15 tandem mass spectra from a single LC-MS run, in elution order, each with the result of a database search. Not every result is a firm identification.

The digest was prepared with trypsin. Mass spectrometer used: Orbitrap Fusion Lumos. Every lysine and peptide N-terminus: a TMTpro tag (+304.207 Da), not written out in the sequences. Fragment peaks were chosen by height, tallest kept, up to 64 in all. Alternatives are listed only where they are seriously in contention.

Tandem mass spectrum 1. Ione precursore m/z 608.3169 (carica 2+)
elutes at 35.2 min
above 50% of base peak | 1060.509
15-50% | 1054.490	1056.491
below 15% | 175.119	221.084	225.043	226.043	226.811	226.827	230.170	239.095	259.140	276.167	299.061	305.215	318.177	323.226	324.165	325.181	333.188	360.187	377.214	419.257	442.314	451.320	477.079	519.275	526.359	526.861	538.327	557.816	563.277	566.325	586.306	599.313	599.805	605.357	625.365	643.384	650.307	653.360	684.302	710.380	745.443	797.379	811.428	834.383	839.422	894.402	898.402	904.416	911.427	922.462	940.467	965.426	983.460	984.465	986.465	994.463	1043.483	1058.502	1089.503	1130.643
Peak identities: 175.119 (y1 +R), 276.167 (y2 +T), 377.214 (y3 +T), 563.277 (y5 +GE), 650.307 (y6 +S), 797.379 (y7 +F), 419.257 (b1 +N), 566.325 (b2 +F), 653.360 (b3 +S), 710.380 (b4 +G), 839.422 (b5 +E), 940.467 (b6 +T), 259.140 (y2-NH3), 360.187 (y3-NH3), 922.462 (b6-H2O), 538.327 (a2), 625.365 (a3), 811.428 (a5), 599.313 (parent-H2O++), 599.805 (parent-NH3++), 305.215 (cleaved tag)
ID: NFSGETTR (very high)
Mods: only the fixed ones | Formula: C45[13C]7H83N13[15N]2O18 | Calculated monoisotopic mass: 1214.6216 Da | Precursor error: -1.9 ppm

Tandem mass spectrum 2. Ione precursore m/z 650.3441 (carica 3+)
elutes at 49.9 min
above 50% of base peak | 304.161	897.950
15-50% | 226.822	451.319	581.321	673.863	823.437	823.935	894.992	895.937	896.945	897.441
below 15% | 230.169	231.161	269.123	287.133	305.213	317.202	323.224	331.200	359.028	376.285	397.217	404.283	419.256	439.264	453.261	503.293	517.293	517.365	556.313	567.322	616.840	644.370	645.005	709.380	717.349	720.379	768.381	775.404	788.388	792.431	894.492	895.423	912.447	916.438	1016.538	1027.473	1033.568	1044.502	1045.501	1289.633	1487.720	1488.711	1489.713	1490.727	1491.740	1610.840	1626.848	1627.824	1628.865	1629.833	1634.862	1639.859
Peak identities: 304.161 (y2 +ER), 717.349 (y6), 788.388 (y7 +A), 916.438 (y8 +Q), 1044.502 (y9 +Q), 1488.711 (y13), 231.161 (b1++ +R), 331.200 (b3++ +AE), 792.431 (b4 +M), 453.261 (b5++ +L), 1033.568 (b6 +Q), 517.293 (b6++), 581.321 (b7++ +Q), 616.840 (b8++ +A), 673.863 (b9++ +N), 709.380 (b10++ +A), 823.437 (b12++ +LD), 287.133 (y2-NH3), 1027.473 (y9-NH3), 644.370 (b3-NH3), 775.404 (b4-NH3), 1016.538 (b6-NH3), 305.213 (cleaved tag), 823.935 (b12++ isotope), 1045.501 (y9 isotope), 1489.713 (y13 isotope), 1490.727 (y13 2nd isotope), 1491.740 (y13 3rd isotope)
ID: RAEMLQQANALDER (very high)
Mods: only the fixed ones | Formula: C74[13C]7H138N24[15N]2O27S | Calculated monoisotopic mass: 1948.0121 Da | Precursor error: -0.8 ppm

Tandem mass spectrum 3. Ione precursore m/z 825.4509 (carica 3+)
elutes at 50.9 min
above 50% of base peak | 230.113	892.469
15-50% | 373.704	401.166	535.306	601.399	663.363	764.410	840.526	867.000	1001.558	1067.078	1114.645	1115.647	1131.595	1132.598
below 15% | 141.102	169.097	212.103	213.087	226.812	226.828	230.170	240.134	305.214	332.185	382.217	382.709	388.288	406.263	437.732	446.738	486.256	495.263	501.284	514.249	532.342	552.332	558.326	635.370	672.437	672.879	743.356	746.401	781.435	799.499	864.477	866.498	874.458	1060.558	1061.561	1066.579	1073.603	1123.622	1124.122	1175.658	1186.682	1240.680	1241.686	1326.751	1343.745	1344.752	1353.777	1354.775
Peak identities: 230.113 (y2 +PN), 743.356 (y7), 1175.658 (y8 +K), 1343.745 (y10 +PA), 406.263 (b1 +T), 535.306 (b2 +E), 663.363 (b3 +Q), 764.410 (b4 +T), 892.469 (b5 +Q), 1060.558 (b7 +PA), 1131.595 (b8 +A), 866.498 (b11++ +PAK), 1066.579 (b15++), 212.103 (y2-H2O), 213.087 (y2-NH3), 746.401 (b4-H2O), 874.458 (b5-H2O), 635.370 (a3), 864.477 (a5), 141.102 (int(PA-CO)), 169.097 (int(PA)), 240.134 (int(PAA)), 401.166 (int(PTSD)), 514.249 (int(PTSDI)), 601.399 (int(PAK)), 672.437 (int(APAK)), 799.499 (int(PAKPT)), 840.526 (int(PAAPAK)), 305.214 (cleaved tag), 1061.561 (b7 isotope), 1132.598 (b8 isotope), 1344.752 (y10 isotope)
ID: TEQTQPAAPAKPTSDIPN (very high)
Mods: only the fixed ones | Formula: C95[13C]14H178N24[15N]4O36 | Calculated monoisotopic mass: 2473.3310 Da | Precursor error: -0.0 ppm

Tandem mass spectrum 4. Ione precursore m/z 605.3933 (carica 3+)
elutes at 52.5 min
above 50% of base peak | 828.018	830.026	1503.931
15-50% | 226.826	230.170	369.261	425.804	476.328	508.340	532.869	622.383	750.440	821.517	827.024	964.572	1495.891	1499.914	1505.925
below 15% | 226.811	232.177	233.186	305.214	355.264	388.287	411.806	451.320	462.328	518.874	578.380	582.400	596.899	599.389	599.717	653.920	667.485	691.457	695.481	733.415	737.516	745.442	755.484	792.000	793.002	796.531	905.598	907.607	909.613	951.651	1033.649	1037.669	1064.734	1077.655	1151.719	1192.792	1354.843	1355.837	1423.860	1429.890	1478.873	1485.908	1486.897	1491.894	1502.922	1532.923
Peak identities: 451.320 (y1 +K), 508.340 (y2 +G), 622.383 (y3 +N), 750.440 (y4 +Q), 964.572 (y6 +TL), 1077.655 (y7 +I), 737.516 (b1 +K), 369.261 (b1++), 425.804 (b2++ +I), 951.651 (b3 +T), 476.328 (b3++), 1064.734 (b4 +L), 532.869 (b4++), 1192.792 (b5 +Q), 596.899 (b5++), 653.920 (b6++ +N), 733.415 (y4-NH3), 599.389 (parent-H2O+++), 599.717 (parent-NH3+++), 305.214 (cleaved tag)
ID: KITLQNGK (very high)
Mods: only the fixed ones | Formula: C63[13C]21H147N15[15N]6O21 | Calculated monoisotopic mass: 1813.1607 Da | Precursor error: -1.4 ppm

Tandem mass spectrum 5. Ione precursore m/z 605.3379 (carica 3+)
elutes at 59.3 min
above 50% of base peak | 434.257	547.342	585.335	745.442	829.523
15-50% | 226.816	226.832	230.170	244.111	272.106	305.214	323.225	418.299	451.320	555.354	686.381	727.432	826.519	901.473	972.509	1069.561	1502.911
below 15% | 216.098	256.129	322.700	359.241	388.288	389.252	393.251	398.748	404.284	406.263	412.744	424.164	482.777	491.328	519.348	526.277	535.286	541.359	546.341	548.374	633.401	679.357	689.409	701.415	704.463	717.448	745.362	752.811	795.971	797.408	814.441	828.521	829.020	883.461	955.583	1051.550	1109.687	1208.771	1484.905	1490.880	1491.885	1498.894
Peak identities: 359.241 (y3 +ALR), 585.335 (y5 +PE), 686.381 (y6 +T), 814.441 (y7 +Q), 901.473 (y8 +S), 972.509 (y9 +A), 1069.561 (y10 +P), 535.286 (y10++), 434.257 (b1 +E), 547.342 (b2 +L), 745.442 (b4 +PT), 797.408 (y7-NH3), 883.461 (y8-H2O), 1051.550 (y10-H2O), 526.277 (y10-H2O++), 727.432 (b4-H2O), 406.263 (a1), 519.348 (a2), 717.448 (a4), 216.098 (int(SQ)), 256.129 (int(PAS)), 305.214 (cleaved tag)
ID: ELPTPASQTPEALR (very high)
Mods: only the fixed ones | Formula: C73[13C]7H133N19[15N]2O26 | Calculated monoisotopic mass: 1812.9906 Da | Precursor error: +0.7 ppm

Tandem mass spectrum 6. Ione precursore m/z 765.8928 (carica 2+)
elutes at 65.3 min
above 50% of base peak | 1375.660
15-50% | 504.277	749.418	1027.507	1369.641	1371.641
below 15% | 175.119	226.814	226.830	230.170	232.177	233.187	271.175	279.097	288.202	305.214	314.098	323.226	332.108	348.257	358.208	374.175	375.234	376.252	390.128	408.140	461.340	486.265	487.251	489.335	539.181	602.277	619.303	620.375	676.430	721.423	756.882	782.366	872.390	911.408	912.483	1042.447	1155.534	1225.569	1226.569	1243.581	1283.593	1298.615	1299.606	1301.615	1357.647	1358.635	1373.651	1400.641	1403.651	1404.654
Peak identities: 175.119 (y1 +R), 288.202 (y2 +L), 375.234 (y3 +S), 504.277 (y4 +E), 619.303 (y5 +D), 782.366 (y6 +Y), 911.408 (y7 +E), 1042.447 (y8 +M), 1155.534 (y9 +L), 376.252 (b1 +A), 489.335 (b2 +L), 620.375 (b3 +M), 749.418 (b4 +E), 912.483 (b5 +Y), 1027.507 (b6 +D), 1243.581 (b8 +ES), 271.175 (y2-NH3), 358.208 (y3-NH3), 486.265 (y4-H2O), 487.251 (y4-NH3), 602.277 (y5-NH3), 1225.569 (b8-H2O), 348.257 (a1), 461.340 (a2), 721.423 (a4), 756.882 (parent-H2O++), 279.097 (int(YD)), 314.098 (int(DES-H2O)), 332.108 (int(DES)), 374.175 (int(LME)), 390.128 (int(EYD-H2O)), 408.140 (int(EYD)), 539.181 (int(MEYD)), 305.214 (cleaved tag)
ID: ALMEYDESLR (very high)
Mods: only the fixed ones | Formula: C60[13C]7H108N14[15N]2O22S | Calculated monoisotopic mass: 1529.7720 Da | Precursor error: -0.6 ppm

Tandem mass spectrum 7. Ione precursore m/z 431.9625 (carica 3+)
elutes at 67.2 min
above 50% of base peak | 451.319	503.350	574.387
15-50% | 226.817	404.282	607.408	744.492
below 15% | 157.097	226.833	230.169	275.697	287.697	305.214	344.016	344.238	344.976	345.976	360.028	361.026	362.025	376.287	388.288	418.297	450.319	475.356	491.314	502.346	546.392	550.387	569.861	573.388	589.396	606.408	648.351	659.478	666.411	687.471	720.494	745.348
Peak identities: 451.319 (y1 +K), 550.387 (y2 +V), 275.697 (y2++), 607.408 (y3 +G), 720.494 (y4 +L), 404.282 (b1 +V), 503.350 (b2 +V), 574.387 (b3 +A), 687.471 (b4 +L), 744.492 (b5 +G), 589.396 (y3-H2O), 376.287 (a1), 475.356 (a2), 546.392 (a3), 659.478 (a4), 157.097 (int(GV)), 305.214 (cleaved tag)
ID: VVALGVK (very high)
Mods: only the fixed ones | Formula: C48[13C]14H110N10[15N]4O14 | Calculated monoisotopic mass: 1292.8677 Da | Precursor error: -1.6 ppm

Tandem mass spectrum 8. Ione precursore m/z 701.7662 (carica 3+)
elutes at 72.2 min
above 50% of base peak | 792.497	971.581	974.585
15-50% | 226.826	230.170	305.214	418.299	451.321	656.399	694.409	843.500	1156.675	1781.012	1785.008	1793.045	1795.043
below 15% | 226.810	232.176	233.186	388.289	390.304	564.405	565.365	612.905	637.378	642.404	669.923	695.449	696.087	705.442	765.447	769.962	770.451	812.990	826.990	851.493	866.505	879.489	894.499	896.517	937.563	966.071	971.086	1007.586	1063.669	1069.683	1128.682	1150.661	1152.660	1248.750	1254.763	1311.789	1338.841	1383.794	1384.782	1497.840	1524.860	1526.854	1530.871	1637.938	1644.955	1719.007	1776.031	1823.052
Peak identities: 451.321 (y1 +K), 564.405 (y2 +L), 695.449 (y3 +M), 792.497 (y4 +P), 612.905 (y5++ +K), 1338.841 (y6 +N), 669.923 (y6++), 705.442 (y7++ +A), 769.962 (y8++ +E), 843.500 (y9++ +F), 418.299 (b1 +I), 565.365 (b2 +F), 694.409 (b3 +E), 765.447 (b4 +A), 879.489 (b5 +N), 1311.789 (b6 +K), 656.399 (b6++), 770.451 (b8++ +PM), 826.990 (b9++ +L), 390.304 (a1), 851.493 (a5), 696.087 (parent-NH3+++), 305.214 (cleaved tag)
ID: IFEANKPMLK (very high)
Mods: only the fixed ones | Formula: C79[13C]21H166N16[15N]6O23S | Calculated monoisotopic mass: 2102.2744 Da | Precursor error: +1.1 ppm

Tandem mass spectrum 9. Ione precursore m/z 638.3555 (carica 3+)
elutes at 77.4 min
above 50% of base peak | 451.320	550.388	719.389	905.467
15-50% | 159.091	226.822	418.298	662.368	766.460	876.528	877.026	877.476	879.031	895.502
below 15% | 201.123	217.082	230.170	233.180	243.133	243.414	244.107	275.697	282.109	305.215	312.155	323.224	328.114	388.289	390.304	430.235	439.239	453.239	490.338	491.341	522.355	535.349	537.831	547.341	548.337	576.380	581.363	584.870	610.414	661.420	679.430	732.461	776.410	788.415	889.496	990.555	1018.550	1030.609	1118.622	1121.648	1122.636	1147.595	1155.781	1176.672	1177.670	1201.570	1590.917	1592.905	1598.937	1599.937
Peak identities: 451.320 (y1 +K), 550.388 (y2 +V), 275.697 (y2++), 679.430 (y3 +E), 766.460 (y4 +S), 895.502 (y5 +E), 418.298 (b1 +L), 547.341 (b2 +E), 662.368 (b3 +D), 719.389 (b4 +G), 905.467 (b5 +W), 1018.550 (b6 +I), 1147.595 (b7 +E), 661.420 (y3-H2O), 390.304 (a1), 877.476 (a5), 990.555 (a6), 217.082 (int(ES)), 243.133 (int(IE)), 244.107 (int(GW)), 159.091 (immonium W), 305.215 (cleaved tag)
ID: LEDGWIESEVK (very high)
Mods: only the fixed ones | Formula: C74[13C]14H139N15[15N]4O27 | Calculated monoisotopic mass: 1912.0439 Da | Precursor error: +0.4 ppm

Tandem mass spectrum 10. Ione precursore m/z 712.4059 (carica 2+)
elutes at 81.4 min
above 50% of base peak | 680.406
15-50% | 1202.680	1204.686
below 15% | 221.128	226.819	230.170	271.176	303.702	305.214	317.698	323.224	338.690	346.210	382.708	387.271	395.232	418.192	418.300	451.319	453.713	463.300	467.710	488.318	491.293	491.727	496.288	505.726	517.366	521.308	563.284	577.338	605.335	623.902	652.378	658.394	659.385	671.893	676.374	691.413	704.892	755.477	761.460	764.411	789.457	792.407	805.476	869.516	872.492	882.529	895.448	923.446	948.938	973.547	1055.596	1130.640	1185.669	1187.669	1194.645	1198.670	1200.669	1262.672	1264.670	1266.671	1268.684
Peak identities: 387.271 (y3 +VLR), 488.318 (y4 +T), 491.293 (b1 +W), 605.335 (b2 +N), 676.374 (b3 +A), 789.457 (b4 +I), 271.176 (y2-NH3), 755.477 (y7-CH4SO), 869.516 (y8-CH4SO), 872.492 (b5-CH4SO), 973.547 (b6-CH4SO), 463.300 (a1), 577.338 (a2), 761.460 (a4), 680.406 (parent-CH4SO++), 305.214 (cleaved tag)
ID: WNAIM[Oxidation]TVLR (high)
Mods: oxidation on M5 | Formula: C58[13C]7H107N15[15N]2O16S | Calculated monoisotopic mass: 1422.7978 Da | Precursor error: -0.4 ppm

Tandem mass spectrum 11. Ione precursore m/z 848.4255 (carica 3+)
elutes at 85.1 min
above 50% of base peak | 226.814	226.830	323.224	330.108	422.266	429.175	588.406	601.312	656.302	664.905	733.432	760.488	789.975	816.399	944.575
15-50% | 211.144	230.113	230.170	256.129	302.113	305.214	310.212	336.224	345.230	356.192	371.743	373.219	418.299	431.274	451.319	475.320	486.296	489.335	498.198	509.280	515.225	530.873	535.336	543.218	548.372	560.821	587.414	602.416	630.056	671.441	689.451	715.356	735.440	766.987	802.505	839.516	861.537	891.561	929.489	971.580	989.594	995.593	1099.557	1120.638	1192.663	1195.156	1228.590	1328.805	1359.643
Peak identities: 373.219 (y3 +PTR), 601.312 (y5 +PM), 715.356 (y6 +N), 816.399 (y7 +T), 929.489 (y8 +I), 475.320 (b2 +AV), 588.406 (b3 +I), 689.451 (b4 +T), 760.488 (b5 +A), 861.537 (b6 +T), 989.594 (b7 +Q), 1120.638 (b8 +M), 356.192 (y3-NH3), 1359.643 (y12-CH4SO), 671.441 (b4-H2O), 971.580 (b7-H2O), 305.214 (cleaved tag)
ID: AVITATQMM[Oxidation]ESMITNPMPTR (low); or AVITATQMMESM[Oxidation]ITNPMPTR (low)
The fragments leave the site open.

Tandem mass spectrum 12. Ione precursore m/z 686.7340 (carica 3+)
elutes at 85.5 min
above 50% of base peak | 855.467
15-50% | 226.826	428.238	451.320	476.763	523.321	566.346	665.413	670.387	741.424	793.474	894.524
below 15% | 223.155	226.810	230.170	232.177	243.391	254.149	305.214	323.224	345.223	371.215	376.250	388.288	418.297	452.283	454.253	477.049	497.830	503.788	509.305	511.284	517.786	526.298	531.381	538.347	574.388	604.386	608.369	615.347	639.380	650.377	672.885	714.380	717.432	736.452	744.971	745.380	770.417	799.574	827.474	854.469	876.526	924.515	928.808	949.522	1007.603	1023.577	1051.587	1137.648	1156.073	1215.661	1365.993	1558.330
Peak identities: 451.320 (y1 +K), 566.346 (y2 +D), 665.413 (y3 +V), 736.452 (y4 +A), 793.474 (y5 +G), 894.524 (y6 +T), 1007.603 (y7 +L), 376.250 (b1 +A), 523.321 (b2 +F), 670.387 (b3 +F), 741.424 (b4 +A), 855.467 (b5 +N), 1051.587 (b7 +PV), 650.377 (y10-H2O++), 827.474 (a5), 305.214 (cleaved tag)
ID: AFFANPVLTGAVDK (very high)
Mods: only the fixed ones | Formula: C84[13C]14H154N18[15N]4O25 | Calculated monoisotopic mass: 2057.1807 Da | Precursor error: -0.2 ppm

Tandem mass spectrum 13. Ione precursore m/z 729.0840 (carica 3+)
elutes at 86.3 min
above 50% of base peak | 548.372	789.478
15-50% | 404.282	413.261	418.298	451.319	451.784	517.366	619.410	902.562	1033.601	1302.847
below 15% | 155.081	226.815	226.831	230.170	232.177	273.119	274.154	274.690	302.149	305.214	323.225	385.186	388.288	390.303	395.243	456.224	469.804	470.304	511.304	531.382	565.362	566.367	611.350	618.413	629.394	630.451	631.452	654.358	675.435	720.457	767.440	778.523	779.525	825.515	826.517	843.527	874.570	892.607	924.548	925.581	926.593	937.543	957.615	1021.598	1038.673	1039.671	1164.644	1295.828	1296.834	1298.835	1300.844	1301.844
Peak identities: 451.319 (y1 +K), 548.372 (y2 +P), 274.690 (y2++), 619.410 (y3 +A), 720.457 (y4 +T), 924.548 (y6 +GF), 1021.598 (y7 +P), 511.304 (y7++), 404.282 (b1 +V), 517.366 (b2 +I), 618.413 (b3 +T), 675.435 (b4 +G), 789.478 (b5 +N), 902.562 (b6 +L), 1033.601 (b7 +M), 1164.644 (b8 +M), 874.570 (a6), 155.081 (int(PG)), 273.119 (int(TGN)), 302.149 (int(PGF)), 305.214 (cleaved tag)
ID: VITGNLMMPGFTAPK (very high)
Mods: only the fixed ones | Formula: C87[13C]14H167N19[15N]4O25S2 | Calculated monoisotopic mass: 2184.2296 Da | Precursor error: +0.3 ppm

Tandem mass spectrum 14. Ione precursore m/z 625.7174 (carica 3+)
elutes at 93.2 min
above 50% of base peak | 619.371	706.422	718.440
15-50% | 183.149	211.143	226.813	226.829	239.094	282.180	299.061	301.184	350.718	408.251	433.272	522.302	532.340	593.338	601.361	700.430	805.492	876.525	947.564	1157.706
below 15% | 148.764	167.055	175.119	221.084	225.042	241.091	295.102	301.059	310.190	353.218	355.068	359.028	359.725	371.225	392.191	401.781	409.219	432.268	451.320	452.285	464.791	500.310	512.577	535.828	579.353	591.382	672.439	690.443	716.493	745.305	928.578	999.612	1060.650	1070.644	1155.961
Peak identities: 175.119 (y1 +R), 409.219 (y3 +YA), 522.302 (y4 +I), 593.338 (y5 +A), 706.422 (y6 +L), 805.492 (y7 +V), 876.525 (y8 +A), 947.564 (y9 +A), 1060.650 (y10 +L), 1157.706 (y11 +P), 579.353 (y11++), 433.272 (b1 +Q), 532.340 (b2 +V), 619.371 (b3 +S), 718.440 (b4 +V), 928.578 (b6 +PL), 999.612 (b7 +A), 1070.644 (b8 +A), 392.191 (y3-NH3), 601.361 (b3-H2O), 700.430 (b4-H2O), 591.382 (a3), 690.443 (a4), 183.149 (int(PL-CO)), 211.143 (int(PL)), 282.180 (int(PLA)), 353.218 (int(PLAA)), 452.285 (int(PLAAV))
ID: QVSVPLAAVLAIYAR (very high)
Mods: only the fixed ones | Formula: C81[13C]7H148N20[15N]2O22 | Calculated monoisotopic mass: 1874.1314 Da | Precursor error: -0.6 ppm

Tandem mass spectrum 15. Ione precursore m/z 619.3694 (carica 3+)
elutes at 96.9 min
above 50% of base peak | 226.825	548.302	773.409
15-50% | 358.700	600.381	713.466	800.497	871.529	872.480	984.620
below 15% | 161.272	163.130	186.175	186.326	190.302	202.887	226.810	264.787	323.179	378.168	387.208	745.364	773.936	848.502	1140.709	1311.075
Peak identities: 600.381 (y5), 713.466 (y6 +L), 800.497 (y7 +S), 871.529 (y8 +A), 984.620 (y9 +I), 1140.709 (y11 +GV), 548.302 (b2 +EN), 773.409 (b5 +PAG), 872.480 (b6 +V)
ID: ENPAGVIASLAQILR (very high)
Mods: only the fixed ones | Formula: C76[13C]7H143N21[15N]2O24 | Calculated monoisotopic mass: 1855.0852 Da | Precursor error: +0.6 ppm